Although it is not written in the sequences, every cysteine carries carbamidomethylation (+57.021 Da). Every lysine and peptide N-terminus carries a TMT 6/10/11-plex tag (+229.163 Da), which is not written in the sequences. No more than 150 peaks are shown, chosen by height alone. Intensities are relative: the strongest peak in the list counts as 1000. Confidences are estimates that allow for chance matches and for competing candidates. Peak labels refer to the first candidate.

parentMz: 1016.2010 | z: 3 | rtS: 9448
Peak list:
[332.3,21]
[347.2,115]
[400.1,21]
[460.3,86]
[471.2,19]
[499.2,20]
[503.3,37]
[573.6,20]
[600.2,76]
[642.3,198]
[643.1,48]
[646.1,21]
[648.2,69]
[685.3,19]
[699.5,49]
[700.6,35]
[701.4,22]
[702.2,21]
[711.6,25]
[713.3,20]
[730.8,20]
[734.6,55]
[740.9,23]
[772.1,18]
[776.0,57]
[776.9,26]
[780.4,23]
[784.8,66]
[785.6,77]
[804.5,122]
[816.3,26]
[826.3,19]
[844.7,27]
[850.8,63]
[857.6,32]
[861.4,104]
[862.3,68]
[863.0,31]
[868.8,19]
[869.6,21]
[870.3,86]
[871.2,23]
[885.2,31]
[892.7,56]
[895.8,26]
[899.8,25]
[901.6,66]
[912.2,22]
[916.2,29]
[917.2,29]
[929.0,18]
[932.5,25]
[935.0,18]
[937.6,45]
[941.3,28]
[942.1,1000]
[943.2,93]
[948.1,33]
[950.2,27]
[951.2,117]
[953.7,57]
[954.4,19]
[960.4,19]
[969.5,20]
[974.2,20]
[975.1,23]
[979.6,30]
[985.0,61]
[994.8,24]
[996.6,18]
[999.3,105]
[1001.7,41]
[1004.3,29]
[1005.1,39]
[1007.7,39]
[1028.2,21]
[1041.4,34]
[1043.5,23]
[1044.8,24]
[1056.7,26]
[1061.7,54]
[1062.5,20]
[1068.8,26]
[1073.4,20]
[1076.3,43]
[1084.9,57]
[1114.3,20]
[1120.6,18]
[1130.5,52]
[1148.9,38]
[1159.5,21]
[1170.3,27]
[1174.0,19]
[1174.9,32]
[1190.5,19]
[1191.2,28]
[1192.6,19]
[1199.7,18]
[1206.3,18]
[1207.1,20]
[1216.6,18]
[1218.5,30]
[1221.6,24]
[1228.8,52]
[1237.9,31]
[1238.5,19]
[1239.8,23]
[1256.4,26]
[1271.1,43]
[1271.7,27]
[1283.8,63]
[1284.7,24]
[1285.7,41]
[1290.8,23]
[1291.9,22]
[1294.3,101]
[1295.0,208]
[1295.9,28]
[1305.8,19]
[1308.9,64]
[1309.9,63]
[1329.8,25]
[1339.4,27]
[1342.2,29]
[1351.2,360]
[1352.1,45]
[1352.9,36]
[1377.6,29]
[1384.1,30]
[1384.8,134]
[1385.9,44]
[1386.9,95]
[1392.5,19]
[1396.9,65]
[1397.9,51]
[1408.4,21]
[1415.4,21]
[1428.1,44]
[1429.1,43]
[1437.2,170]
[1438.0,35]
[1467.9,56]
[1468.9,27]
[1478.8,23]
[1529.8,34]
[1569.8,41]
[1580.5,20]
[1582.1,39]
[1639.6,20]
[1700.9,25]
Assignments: 347.2 y3 +ATR, 460.3 y4 +I, 861.4 y7 +CQI, 1061.7 y9 +SI, 1478.8 y13, 1056.7 b9, 1283.8 b11 +NL, 642.3 b11²⁺, 1396.9 b12 +L, 1467.9 b13 +A, 870.3 b16²⁺ +TGL, 1294.3 b23²⁺, 1437.2 b26²⁺ +IAT, 804.5 b15-H2O²⁺, 862.3 y7+i, 1062.5 y9+i, 1284.7 b11+i, 1397.9 b12+i, 1468.9 b13+i
Peptide matches: {"VAAEPSNASNLLATGLCSSICQIIATR": "99%"}
Molecular formula: C125[13C]4H221N36[15N]O43S2; Calculated monoisotopic mass: 3045.5790 Da; Share of listed intensity explained: 20%; Backbone bonds with an ion: 11 of 26; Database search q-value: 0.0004; Protein match: ARM repeat N-terminal plant domain-containing protein (PAPYR_142, A0ABQ8UVK8); Position in protein: 43-69; Taxon: Paratrimastix pyriformis; Residues whose order the peaks leave open: V1-S9, N10-L11, G15-L16, C17-S18, S19-I20, C21-I23, A25-T26

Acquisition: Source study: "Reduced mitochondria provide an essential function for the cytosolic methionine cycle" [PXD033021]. Source organism: Paratrimastix pyriformis. Recorded for this sample: material: cells; tmt channels: differential centrifugation subcellular fractions (LOPIT). Protein digestion was performed with trypsin. Tandem mass spectra were obtained on Orbitrap Fusion by means of CID fragmentation. The fragment scans are low resolution (about ±0.5 m/z).